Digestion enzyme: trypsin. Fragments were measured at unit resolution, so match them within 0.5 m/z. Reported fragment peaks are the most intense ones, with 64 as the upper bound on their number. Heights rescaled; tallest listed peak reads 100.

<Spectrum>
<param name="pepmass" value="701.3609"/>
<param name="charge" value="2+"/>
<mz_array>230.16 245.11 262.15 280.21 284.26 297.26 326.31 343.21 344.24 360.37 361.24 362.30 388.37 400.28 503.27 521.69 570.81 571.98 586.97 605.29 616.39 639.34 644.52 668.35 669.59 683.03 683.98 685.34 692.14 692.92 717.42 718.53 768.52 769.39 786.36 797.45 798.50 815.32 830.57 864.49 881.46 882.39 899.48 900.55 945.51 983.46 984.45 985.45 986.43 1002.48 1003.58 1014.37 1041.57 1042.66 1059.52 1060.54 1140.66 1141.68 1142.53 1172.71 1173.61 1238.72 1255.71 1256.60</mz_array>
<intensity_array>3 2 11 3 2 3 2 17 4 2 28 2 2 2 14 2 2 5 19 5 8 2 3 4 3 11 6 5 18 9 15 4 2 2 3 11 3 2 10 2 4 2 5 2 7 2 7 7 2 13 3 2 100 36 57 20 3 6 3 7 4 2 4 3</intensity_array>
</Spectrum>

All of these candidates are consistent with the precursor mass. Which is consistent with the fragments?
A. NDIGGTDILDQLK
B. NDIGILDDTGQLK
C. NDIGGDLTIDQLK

C
Matched b and y ions: 17 for A, 12 for B and 21 for C.

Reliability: high
What each peak is: b2 = 230.16 | b3 = 343.21 | y3 = 388.37 | b4 = 400.28 | y4 = 503.27 | y11 2+ = 586.97 | y5 = 616.39 | y12 2+ = 644.52 | b7-NH3 = 668.35 | b7 = 685.34 | p-H2O 2+ = 692.14 | y6 = 717.42 | y6 isotope = 718.53 | b8 = 786.36 | y7 = 830.57 | b9-H2O = 881.46 | b9 = 899.48 | b9 isotope = 900.55 | y8 = 945.51 | y9-NH3 = 985.45 | y9-NH3 isotope = 986.43 | y9 = 1002.48 | y9 isotope = 1003.58 | b10 = 1014.37 | y10-H2O = 1041.57 | y10-H2O isotope = 1042.66 | y10 = 1059.52 | y10 isotope = 1060.54 | b11 = 1142.53 | y11 = 1172.71 | y11 isotope = 1173.61 | b12 = 1255.71 | b12 isotope = 1256.60